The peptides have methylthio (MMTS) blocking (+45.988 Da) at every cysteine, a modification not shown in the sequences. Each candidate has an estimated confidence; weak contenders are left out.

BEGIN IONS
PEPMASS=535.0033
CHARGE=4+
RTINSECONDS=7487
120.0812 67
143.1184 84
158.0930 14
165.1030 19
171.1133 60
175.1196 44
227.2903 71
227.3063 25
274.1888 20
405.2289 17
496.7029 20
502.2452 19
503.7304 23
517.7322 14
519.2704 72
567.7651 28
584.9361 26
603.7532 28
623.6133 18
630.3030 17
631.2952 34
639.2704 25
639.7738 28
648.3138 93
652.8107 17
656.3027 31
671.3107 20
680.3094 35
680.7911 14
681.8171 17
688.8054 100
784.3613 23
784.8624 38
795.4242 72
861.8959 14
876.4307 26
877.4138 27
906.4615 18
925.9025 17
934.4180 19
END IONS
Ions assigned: a2 143.1184 | y1-NH3 158.0930 | b2 171.1133 | y1 175.1196 | y2 274.1888 | y3 405.2289 | y4-NH3 502.2452 | y4 519.2704 | y5-H2O 630.3030 | y5-NH3 631.2952 | y5 648.3138 | y13(2+) 784.3613 | y13(2+) isotope 784.8624 | y7 876.4307 | y16-NH3(2+) 925.9025 | y16(2+) 934.4180
Best candidate: VAVDGQPESIVQDIENMVR + a calcium ion in place of two protons (+37.947 Da) (site open) (confidence 90%)
Observed mass: 2135.984 Da

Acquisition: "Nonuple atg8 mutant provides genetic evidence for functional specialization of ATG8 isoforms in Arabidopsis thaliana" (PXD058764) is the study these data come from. Species sampled: Arabidopsis thaliana. Proteolysis was carried out with trypsin. Spectra were acquired by HCD fragmentation; the instrument was Orbitrap Exploris 480.